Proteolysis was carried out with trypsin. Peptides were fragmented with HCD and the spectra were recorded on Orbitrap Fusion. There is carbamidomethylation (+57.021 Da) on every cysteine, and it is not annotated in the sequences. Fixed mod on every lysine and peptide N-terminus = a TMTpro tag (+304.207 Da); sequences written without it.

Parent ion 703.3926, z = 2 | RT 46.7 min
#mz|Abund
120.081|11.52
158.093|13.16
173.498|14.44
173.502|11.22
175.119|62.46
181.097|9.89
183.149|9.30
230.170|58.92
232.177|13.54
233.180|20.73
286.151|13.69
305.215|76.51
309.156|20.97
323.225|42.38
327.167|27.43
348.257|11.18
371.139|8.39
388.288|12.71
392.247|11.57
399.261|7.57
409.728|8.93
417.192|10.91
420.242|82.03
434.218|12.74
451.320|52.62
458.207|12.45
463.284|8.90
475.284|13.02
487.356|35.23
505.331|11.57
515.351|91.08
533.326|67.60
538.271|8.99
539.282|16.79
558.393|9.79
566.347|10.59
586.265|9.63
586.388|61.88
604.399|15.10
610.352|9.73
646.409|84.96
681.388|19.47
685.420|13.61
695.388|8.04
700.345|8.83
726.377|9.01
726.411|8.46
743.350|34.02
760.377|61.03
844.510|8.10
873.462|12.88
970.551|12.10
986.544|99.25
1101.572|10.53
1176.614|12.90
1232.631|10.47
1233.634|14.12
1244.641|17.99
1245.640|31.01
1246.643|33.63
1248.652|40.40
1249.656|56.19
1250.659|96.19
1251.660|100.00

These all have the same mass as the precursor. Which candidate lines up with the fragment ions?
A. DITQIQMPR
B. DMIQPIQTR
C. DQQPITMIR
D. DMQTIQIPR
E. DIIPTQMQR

Choice E, DIIPTQMQR. Matches among the b and y ions: 5 for A, 3 for B, 3 for C, 3 for D and 9 for E.

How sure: secure
Assignments: 158.093: y1-NH3; 175.119: y1; 286.151: y2-NH3; 305.215: cleaved tag; 309.156: internal PTQ-H2O; 327.167: internal PTQ; 392.247: a1; 417.192: y3-NH3; 420.242: b1; 434.218: y3; 458.207: internal PTQM; 505.331: a2; 533.326: b2; 586.265: internal PTQMQ; 646.409: b3; 743.350: y6-NH3; 760.377: y6; 844.510: b5; 873.462: y7; 986.544: y8